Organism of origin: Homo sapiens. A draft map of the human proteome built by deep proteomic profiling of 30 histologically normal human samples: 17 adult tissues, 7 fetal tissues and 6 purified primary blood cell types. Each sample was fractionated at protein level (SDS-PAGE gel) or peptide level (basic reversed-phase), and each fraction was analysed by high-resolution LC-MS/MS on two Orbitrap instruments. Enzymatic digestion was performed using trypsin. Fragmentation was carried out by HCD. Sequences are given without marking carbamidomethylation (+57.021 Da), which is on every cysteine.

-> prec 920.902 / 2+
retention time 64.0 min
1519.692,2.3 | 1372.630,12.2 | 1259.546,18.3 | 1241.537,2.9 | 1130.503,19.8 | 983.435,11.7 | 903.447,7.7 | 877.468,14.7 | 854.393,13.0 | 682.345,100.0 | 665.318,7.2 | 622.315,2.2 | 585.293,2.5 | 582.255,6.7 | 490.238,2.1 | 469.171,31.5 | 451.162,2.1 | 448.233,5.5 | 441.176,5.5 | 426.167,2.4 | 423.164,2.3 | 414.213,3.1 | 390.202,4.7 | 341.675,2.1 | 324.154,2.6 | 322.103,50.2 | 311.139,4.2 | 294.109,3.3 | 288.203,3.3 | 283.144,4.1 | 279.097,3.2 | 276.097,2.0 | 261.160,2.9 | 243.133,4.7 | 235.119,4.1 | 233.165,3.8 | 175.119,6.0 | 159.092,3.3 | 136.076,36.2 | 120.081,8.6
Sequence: [+43.0058]-DYFLEFEGDPHCLR (near certain, 99%)
PTMs: carbamylation on the N-terminus | Formula: C82H113N21O26S | Calculated monoisotopic mass: 1839.7886 Da | Bond coverage: 11 of 13 | Protein: Guanine nucleotide-binding protein subunit alpha-13 (GNA13, Q14344) | Protein's organism: Homo sapiens | Precursor neutral mass: 1839.789 Da | Order not fixed by the main ion series: D1-Y2, G8-D9
Marked peaks: F immonium = 120.081, Y immonium = 136.076, y(1) = 175.119, internal FL-28 = 233.165, internal PH = 235.119, internal LE = 243.133, internal FL = 261.160, internal YF-28 = 283.144, y(2) = 288.203, a(2) = 294.109, internal YF = 311.139, b(2) = 322.103, internal FLE = 390.202, a(3) = 441.176, y(3) = 448.233, b(3)-18 = 451.162, b(3) = 469.171, b(4) = 582.255, y(4) = 585.293, y(5)-17 = 665.318, y(5) = 682.345, y(7) = 854.393, y(8) = 983.435, y(9) = 1130.503, y(10)-18 = 1241.537, y(10) = 1259.546, y(11) = 1372.630, y(12) = 1519.692